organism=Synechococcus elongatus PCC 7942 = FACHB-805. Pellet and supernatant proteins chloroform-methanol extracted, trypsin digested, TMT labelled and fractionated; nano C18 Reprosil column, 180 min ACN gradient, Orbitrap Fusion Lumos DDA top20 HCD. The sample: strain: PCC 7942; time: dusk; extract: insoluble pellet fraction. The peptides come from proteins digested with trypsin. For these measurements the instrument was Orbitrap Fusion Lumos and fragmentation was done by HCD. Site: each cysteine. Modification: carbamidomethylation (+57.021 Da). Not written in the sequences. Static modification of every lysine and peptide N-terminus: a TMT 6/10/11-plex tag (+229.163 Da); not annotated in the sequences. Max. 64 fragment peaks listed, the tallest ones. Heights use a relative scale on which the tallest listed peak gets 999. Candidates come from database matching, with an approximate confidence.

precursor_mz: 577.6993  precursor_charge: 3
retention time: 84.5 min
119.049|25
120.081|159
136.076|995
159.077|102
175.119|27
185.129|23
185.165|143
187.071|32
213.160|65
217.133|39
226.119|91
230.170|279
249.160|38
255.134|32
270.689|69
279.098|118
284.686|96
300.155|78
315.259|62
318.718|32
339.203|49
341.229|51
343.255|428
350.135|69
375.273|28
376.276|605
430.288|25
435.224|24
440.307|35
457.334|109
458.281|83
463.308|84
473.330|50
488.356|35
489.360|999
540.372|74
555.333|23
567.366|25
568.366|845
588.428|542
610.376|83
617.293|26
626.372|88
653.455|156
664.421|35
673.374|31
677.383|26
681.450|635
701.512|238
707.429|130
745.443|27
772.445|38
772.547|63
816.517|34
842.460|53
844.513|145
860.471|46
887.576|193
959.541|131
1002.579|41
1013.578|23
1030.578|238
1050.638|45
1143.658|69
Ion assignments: 376.28 is y1 | 489.36 is y2 | 588.43 is y3 | 701.51 is y4 | 772.55 is y5 | 887.58 is y6 | 1050.64 is y7 | 343.26 is b1 | 440.31 is b2 | 568.37 is b3 | 681.45 is b4 | 844.51 is b5 | 959.54 is b6 | 1030.58 is b7 | 1143.66 is b8 | 664.42 is b4-17 | 315.26 is a1 | 540.37 is a3 | 653.46 is a4 | 816.52 is a5 | 1002.58 is a7 | 159.08 is int(N(deam)A-28) | 185.13 is int(AL) | 185.17 is int(LV-28) | 187.07 is int(N(deam)A) | 213.16 is int(LV) | 226.12 is int(PQ) | 279.10 is int(YN(deam)) | 300.16 is int(N(deam)AL) | 339.20 is int(PQI) | 350.14 is int(YN(deam)A) | 617.29 is int(PQIYN(deam)) | 136.08 is Y immonium | 230.17 is cleaved tag
Candidates, best first:
  LPQIYN(deam)ALVIK, confident
Mods: deamidation on N6; Calculated mass: 1730.0748 Da; Precursor mass error: +0.7 ppm; Explained intensity: 83%; Taxon: Synechococcus elongatus; Neutral mass: 1730.076 Da; Residues the ladder does not order: none